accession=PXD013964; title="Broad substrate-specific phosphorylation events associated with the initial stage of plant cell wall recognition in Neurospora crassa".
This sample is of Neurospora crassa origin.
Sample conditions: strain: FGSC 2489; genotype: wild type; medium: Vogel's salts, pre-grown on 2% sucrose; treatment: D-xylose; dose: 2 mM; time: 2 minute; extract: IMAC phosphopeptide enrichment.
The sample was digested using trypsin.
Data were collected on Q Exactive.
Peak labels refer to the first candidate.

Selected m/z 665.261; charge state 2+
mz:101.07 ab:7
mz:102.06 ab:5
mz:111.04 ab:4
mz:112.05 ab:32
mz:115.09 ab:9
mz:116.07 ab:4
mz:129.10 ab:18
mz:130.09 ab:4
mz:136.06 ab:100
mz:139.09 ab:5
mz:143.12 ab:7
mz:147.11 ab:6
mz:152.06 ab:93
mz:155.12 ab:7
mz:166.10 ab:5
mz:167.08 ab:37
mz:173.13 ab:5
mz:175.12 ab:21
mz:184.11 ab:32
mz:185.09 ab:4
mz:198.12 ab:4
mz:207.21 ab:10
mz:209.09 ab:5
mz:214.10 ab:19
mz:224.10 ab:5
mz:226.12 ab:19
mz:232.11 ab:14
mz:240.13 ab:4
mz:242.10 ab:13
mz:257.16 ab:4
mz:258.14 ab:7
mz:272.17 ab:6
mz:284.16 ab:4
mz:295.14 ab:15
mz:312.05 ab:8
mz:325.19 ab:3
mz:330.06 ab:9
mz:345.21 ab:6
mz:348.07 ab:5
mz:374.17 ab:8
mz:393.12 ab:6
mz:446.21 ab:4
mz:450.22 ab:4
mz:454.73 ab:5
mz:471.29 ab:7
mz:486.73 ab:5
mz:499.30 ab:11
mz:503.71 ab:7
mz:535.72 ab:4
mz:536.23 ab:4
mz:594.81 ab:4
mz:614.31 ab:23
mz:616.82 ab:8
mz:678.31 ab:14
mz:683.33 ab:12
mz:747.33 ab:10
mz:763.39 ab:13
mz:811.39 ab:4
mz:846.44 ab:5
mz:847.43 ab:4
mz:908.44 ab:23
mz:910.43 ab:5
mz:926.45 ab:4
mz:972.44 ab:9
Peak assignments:
y5-CH4SO 614.31
y1 175.12
y5 678.31
a2 232.11
b2-H2O 242.10
y6-H3PO4 747.33
y8-H3PO4 972.44
y6-H3PO4++ 374.17
a1 101.07
y8-CH4SO++ 503.71
y8-H3PO4++ 486.73
y3 450.22
y8++ 535.72
Peptide call: QMPQS(+79.97)PMQM(+15.99)R (75%); else QMPQS(+79.97)PM(+15.99)QMR (15%)
These differ only in where the modification sits.
Protein match: Transcription factor vib-1 (vib-1, Q9C2N1); Residues: 399-408